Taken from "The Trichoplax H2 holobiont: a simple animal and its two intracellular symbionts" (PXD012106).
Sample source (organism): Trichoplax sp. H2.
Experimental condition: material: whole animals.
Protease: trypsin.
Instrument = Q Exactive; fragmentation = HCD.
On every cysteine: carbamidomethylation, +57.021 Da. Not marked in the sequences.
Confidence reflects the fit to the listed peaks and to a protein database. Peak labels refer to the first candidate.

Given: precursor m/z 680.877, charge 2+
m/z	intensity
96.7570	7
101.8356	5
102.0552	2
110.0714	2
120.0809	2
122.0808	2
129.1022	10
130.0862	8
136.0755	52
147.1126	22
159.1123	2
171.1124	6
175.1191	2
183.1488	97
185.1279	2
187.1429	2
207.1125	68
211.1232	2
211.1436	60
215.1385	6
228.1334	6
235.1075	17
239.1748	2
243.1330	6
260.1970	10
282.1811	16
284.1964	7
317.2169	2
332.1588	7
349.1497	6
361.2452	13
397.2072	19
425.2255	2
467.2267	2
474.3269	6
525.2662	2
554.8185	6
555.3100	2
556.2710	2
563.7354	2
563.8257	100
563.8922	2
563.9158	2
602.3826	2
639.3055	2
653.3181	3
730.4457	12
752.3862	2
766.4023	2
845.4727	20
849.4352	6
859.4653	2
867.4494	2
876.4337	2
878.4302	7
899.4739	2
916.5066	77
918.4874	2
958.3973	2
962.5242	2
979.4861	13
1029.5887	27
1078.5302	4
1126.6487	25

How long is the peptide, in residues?
12 residues in total.

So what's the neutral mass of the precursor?
Mass (neutral) 1359.739 Da, computed as (m/z − 1.00728) × 2.

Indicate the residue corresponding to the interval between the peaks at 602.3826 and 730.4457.
The step is 128.0631; glutamine (Q) has residue mass 128.0586 and matches it.

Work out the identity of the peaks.
- y10++, 563.83
- internal PL-CO, 183.15
- y8, 916.51
- a2, 207.11
- internal PL, 211.14
- immonium Y, 136.08
- y9, 1029.59
- y10, 1126.65
- y1, 147.11
- y7, 845.47
- internal PLAD, 397.21
- b2, 235.11
- internal PLA, 282.18
- y3, 361.25
- y6, 730.45
- y1-H2O, 129.10
- y2, 260.20
- y1-NH3, 130.09
- b3, 332.16
- internal LT, 215.14
- y4, 474.33
- y10-H2O++, 554.82
- internal PLADQ, 525.27
- y5, 602.38
- y10-NH3++, 555.31
- y8-NH3, 899.47
- internal LA, 185.13
- internal LT-CO, 187.14

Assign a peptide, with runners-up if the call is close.
1. AYPLADQQLTIK, 0.99

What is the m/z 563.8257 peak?
You are looking at y10++ at m/z 563.8257, which corresponds to the last 10 residues (PLADQQLTIK), charge 2+.

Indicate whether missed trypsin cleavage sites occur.
None present.